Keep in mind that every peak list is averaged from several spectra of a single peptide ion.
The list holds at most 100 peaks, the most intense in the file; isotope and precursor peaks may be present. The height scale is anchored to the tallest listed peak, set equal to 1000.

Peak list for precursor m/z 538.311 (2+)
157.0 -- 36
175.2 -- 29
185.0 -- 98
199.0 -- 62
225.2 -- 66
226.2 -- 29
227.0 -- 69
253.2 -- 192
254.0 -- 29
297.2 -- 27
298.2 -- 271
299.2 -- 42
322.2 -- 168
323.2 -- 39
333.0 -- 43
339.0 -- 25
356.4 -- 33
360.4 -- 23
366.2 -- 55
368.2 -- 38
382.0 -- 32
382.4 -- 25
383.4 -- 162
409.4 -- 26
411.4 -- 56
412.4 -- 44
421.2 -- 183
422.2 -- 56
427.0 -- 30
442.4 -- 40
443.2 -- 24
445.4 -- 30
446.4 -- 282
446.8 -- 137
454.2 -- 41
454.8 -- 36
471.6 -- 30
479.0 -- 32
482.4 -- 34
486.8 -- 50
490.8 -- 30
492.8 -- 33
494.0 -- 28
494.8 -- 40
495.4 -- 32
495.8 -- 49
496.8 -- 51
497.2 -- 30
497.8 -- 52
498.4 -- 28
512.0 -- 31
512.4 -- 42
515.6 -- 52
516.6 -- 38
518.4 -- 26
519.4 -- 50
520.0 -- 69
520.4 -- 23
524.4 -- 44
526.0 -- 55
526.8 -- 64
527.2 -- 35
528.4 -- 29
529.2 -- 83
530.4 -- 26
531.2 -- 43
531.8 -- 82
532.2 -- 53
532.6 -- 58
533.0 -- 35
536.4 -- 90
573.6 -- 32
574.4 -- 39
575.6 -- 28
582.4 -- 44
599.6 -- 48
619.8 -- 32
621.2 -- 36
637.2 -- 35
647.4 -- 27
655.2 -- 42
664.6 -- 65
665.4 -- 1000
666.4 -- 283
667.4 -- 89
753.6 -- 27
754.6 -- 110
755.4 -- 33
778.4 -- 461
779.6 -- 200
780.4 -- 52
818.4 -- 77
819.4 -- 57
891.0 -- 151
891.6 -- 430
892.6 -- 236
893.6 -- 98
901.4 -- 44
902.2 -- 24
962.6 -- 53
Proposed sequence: LALLEDVFR
Reliability: confident
Lower-ranked matches: none
PTMs: none
Formula: C50H82N12O14
Residues the ladder does not order: E5-D6
Labelled peaks: 175.2 (y1), 322.2 (y2), 421.2 (y3), 665.4 (y5), 778.4 (y6), 891.6 (y7), 446.4 (y7(2+)), 962.6 (y8), 185.0 (b2), 298.2 (b3), 411.4 (b4), 754.6 (b7), 383.4 (a4), 529.2 (p-H2O(2+)), 422.2 (y3 isotope), 666.4 (y5 isotope), 755.4 (b7 isotope), 779.6 (y6 isotope), 892.6 (y7 isotope)

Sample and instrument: Sample: Danio rerio. The data were collected using CID fragmentation. Fragment m/z values are accurate only to about 0.5.